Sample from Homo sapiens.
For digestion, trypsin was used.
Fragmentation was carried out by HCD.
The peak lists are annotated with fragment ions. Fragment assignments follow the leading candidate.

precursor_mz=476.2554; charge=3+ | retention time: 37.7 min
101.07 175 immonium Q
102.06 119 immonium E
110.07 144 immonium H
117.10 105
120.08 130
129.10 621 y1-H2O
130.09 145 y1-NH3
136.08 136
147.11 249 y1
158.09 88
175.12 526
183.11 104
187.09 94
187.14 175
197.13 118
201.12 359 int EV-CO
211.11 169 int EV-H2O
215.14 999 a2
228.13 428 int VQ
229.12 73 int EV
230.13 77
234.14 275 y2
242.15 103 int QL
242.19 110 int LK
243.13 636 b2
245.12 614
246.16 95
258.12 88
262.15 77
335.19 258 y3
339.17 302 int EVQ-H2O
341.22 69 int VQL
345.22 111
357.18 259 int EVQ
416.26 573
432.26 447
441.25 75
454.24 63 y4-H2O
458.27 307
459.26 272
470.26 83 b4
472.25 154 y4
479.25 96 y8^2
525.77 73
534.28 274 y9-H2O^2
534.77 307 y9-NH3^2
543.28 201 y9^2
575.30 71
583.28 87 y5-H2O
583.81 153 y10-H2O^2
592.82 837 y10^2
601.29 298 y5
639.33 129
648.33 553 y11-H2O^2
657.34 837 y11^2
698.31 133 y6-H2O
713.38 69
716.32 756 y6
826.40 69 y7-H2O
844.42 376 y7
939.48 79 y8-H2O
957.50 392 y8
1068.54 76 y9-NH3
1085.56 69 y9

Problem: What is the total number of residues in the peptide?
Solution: The peptide has 12 residues.

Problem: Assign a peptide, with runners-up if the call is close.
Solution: IEVQLKN[Deamidated]EHTSK [very high]

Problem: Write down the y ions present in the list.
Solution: y1, y2, y3, y4, y5, y6, y7, y8, y9, y10 and y11.

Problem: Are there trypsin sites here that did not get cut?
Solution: 1, C-terminal to K6.

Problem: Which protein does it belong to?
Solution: Vitamin K-dependent protein S (PROS1, P07225), residues 359 to 370.